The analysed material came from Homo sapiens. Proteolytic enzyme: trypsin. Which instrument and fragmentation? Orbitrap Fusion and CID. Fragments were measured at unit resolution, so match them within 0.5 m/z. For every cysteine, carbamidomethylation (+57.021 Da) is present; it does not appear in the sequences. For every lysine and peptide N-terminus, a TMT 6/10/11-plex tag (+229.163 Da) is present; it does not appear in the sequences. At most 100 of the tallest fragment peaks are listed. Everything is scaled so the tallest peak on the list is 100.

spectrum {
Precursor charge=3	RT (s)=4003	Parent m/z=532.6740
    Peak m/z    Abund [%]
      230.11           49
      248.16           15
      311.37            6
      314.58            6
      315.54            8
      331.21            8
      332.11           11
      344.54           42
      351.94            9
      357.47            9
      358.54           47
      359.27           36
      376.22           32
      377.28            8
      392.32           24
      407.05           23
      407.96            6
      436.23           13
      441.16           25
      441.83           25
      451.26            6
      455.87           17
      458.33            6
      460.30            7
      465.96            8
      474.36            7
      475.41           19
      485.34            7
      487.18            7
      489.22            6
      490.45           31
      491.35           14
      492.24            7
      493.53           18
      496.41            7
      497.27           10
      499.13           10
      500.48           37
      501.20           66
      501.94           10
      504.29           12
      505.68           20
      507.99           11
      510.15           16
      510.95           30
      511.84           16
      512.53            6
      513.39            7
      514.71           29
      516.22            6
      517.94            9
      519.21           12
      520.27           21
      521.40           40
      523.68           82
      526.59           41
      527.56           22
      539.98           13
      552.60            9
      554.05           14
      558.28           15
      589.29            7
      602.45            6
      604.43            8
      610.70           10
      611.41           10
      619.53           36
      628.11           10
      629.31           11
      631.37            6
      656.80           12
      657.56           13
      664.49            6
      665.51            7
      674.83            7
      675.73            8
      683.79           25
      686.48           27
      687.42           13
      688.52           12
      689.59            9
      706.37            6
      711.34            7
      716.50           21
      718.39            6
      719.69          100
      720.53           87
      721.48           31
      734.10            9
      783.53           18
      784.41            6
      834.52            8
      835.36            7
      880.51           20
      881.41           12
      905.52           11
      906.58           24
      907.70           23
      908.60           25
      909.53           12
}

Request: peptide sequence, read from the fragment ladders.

With m/z 532.6740 and charge 3+, the precursor has a neutral mass of 1595.000 Da.

y series read C-terminus first; origin at water plus a proton (19.018):
y1 376.22: +357.20 = K(+229.16)
y2 490.45: +114.23 = N
y3 589.29: +98.84 = V
y4 686.48: +97.19 = P
y5 783.53: +97.05 = P
y6 880.51: +96.98 = P
Intact peptide (MH+) less the final y ion: 715.50 = perhaps E + K(+229.16), after taking off the terminal +229.16 (order unknown)

b series from the N-terminal end, starting value H+ (1.007):
b1 359.27: +358.26 = E with the terminal +229.16
b2 716.50: +357.23 = K(+229.16)

Answer: the peptide is EKPPPVNK, with calculated mass 1595.002 Da.

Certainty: high, 99%
Assigned peaks:
* 331.21 = a1
* 359.27 = b1
* 376.22 = y1
* 377.28 = y1 iso1
* 392.32 = y5^2
* 441.16 = y6^2
* 455.87 = b4^2
* 490.45 = y2
* 491.35 = y2 iso1
* 504.29 = b5^2
* 554.05 = b6^2
* 589.29 = y3
* 619.53 = y7^2
* 686.48 = y4
* 687.42 = y4 iso1
* 716.50 = b2
* 783.53 = y5
* 784.41 = y5 iso1
* 880.51 = y6
* 881.41 = y6 iso1